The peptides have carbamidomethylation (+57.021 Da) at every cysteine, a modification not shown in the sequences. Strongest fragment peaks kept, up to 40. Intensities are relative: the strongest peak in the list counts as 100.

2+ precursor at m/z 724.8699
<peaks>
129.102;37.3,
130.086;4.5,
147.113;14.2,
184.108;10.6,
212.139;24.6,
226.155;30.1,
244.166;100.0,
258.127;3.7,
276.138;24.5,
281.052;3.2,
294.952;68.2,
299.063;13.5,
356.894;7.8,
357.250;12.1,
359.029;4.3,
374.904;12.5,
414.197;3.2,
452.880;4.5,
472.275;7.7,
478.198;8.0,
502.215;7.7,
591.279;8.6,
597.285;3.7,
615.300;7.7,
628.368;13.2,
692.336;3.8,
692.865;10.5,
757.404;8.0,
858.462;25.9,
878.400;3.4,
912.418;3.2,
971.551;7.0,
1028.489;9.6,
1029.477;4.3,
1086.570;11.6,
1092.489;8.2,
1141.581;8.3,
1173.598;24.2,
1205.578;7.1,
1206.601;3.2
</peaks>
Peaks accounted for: 147.113 is y1 | 244.166 is y2 | 357.250 is y3 | 472.275 is y4 | 628.368 is y6 | 757.404 is y7 | 858.462 is y8 | 971.551 is y9 | 1086.570 is y10 | 1173.598 is y11 | 276.138 is b2 | 478.198 is b4 | 591.279 is b5 | 692.336 is b6 | 878.400 is b8 | 1092.489 is b10 | 1205.578 is b11 | 129.102 is y1-H2O | 130.086 is y1-NH3 | 226.155 is y2-H2O | 212.139 is b2-CH4SO | 258.127 is b2-H2O | 414.197 is b4-CH4SO | 1028.489 is b10-CH4SO | 1141.581 is b11-CH4SO
Hits:
1) M[Oxidation]KSDITEGVDIPK (99%)
PTMs: oxidation on M1; Precursor error: +1.7 ppm; Explained intensity: 71%; Backbone bonds with an ion: 11 of 12; Species: Homo sapiens; Measured neutral mass: 1447.725 Da; Order not shown by the fragments: M1-K2

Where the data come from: The sample was taken from Homo sapiens. Digested with trypsin. The peptide ions were fragmented by HCD.